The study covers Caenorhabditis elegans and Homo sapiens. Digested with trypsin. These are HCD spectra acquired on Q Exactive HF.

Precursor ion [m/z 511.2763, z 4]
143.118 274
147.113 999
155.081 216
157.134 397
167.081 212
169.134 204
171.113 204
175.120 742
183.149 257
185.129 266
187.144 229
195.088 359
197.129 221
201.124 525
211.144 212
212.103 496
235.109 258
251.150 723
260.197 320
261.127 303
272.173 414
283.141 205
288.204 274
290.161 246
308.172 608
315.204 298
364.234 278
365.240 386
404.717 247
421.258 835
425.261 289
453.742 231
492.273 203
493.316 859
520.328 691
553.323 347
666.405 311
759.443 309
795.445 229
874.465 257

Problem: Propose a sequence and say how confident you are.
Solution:
* HGLLVPNATTDQELQHLR, very strong

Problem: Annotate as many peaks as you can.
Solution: y1+ = 175.120, y2+ = 288.204, y3+ = 425.261, y4+ = 553.323, y5+ = 666.405, y6+ = 795.445, b2+ = 195.088, b3+ = 308.172, b4+ = 421.258, b5+ = 520.328, y7-NH3++ = 453.742, b3-H2O+ = 290.161, int PNA = 283.141